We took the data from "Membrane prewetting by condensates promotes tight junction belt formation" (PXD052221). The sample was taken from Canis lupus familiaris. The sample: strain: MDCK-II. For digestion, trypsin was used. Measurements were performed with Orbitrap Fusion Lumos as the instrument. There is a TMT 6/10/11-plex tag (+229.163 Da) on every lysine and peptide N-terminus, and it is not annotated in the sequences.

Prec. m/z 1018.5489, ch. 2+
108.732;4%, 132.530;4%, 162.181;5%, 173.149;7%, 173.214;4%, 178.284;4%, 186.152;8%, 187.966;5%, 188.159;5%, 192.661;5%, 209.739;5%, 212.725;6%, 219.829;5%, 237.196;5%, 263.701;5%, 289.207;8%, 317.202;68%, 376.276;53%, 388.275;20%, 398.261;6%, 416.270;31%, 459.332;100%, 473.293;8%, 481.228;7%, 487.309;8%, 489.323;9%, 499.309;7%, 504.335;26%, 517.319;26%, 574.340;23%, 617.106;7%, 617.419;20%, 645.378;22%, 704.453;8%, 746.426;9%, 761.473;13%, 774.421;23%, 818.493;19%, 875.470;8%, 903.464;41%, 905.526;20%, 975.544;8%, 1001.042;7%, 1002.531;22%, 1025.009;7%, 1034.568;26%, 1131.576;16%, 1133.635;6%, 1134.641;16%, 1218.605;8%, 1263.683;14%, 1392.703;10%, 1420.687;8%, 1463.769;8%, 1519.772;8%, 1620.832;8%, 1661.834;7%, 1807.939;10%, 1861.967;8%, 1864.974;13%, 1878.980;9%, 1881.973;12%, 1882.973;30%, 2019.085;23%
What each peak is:
- 317.202: b1
- 376.276: y1
- 903.464: b7
- 416.270: b2
- 517.319: b3
- 1034.568: y8
- 504.335: y2
- 774.421: b6
- 574.340: b4
- 1002.531: b8
- 645.378: b5
- 905.526: y7
- 388.275: a2
- 617.419: y3
- 818.493: y6
- 1131.576: b9
- 761.473: y5
- 489.323: a3
- 746.426: a6
- 1620.832: y14
- 704.453: y4
- 875.470: a7
- 1519.772: y13
- 1218.605: b10
- 487.309: y2-NH3
- 289.207: a1
- 499.309: b3-H2O
- 1133.635: y9
- 398.261: b2-H2O
Potential peptides:
#1 SVTGAEEVESGGSLQK (prob. 0.99)
Chemical formula: C80[13C]8H148N20[15N]2O32
Calculated mass: 2035.0839 Da
Error: -0.3 ppm
From protein: Calpain-2 catalytic subunit (CAPN2, A0A8C0SUD0)
Residues: 265-280
Protein's organism: Canis lupus
Precursor neutral mass: 2035.083 Da